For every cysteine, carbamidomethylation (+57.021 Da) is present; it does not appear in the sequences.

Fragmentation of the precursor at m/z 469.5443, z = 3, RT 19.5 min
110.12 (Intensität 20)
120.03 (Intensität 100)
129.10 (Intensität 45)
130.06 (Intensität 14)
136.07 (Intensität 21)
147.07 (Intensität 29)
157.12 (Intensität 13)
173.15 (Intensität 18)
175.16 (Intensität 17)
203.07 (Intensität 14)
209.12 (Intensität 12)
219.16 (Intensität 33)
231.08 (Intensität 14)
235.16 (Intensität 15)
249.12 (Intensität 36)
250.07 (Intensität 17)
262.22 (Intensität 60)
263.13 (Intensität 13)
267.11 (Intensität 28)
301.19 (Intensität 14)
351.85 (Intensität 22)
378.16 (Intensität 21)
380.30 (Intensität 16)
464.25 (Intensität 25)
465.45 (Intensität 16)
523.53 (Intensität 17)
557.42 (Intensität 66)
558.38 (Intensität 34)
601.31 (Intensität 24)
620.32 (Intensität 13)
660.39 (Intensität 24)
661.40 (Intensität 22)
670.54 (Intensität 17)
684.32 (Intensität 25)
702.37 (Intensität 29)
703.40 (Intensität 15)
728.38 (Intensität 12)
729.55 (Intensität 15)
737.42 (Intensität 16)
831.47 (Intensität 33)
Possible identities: {"VFDDVETHSDSR": "secure"}
PTMs: none | Calculated mass: 1405.6110 Da | Precursor error: +0.1 ppm | Matched intensity: 47% | Backbone bonds with an ion: 7 of 11 | Protein match: Uncharacterized protein (TGME49_253140, S8F7L6) | Position in protein: 63-74 | Measured neutral mass: 1405.611 Da
Labelled peaks:
- y1, 175.16
- y2, 262.22
- y4, 464.25
- y5, 601.31
- y5 2+, 301.19
- y6, 702.37
- y6 2+, 351.85
- y6 3+, 235.16
- y7, 831.47
- y9 2+, 523.53
- y1-H2O, 157.12
- y6-H2O, 684.32
- a2, 219.16
- imm(H), 110.12
- imm(F), 120.03
- y6 isotope, 703.40

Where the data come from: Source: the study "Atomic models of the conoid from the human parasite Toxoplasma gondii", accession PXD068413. Sampled organism(s): Toxoplasma gondii. Proteolytic enzyme: trypsin. Instrument = Orbitrap Eclipse. Fragment masses are of low resolution, good to about 0.5 m/z.